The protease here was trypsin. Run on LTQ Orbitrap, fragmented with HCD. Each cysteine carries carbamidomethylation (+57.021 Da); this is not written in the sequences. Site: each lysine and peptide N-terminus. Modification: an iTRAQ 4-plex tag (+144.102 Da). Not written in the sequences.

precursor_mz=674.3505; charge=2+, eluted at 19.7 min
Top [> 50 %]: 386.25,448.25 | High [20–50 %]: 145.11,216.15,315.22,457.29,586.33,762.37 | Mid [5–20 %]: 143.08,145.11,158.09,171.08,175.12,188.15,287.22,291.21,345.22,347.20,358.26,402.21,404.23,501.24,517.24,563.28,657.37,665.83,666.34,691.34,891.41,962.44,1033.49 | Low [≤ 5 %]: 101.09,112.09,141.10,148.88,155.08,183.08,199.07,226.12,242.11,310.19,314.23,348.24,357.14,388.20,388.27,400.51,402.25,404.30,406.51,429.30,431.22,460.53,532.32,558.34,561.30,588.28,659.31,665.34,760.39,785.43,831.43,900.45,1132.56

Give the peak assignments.
448.25 is y4; 386.25 is b3; 315.22 is b2; 216.15 is b1; 457.29 is b4; 762.37 is y7; 586.33 is b5; 188.15 is a1; 517.24 is y10++; 175.12 is y1; 691.34 is y6; 657.37 is b6; 287.22 is a2; 1033.49 is y10; 158.09 is y1-NH3; 891.41 is y8; 563.28 is y5; 665.83 is precursor-NH3++; 358.26 is a3; 962.44 is y9; 143.08 is int. AA; 347.20 is y3; 1132.56 is y11; 665.34 is precursor-H2O++; 112.09 is imm. R-NH3; 558.34 is a5; 431.22 is y4-NH3; 785.43 is b7; 900.45 is b8

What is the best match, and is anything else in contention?
AVAAEAQDTATR [firm, 99%]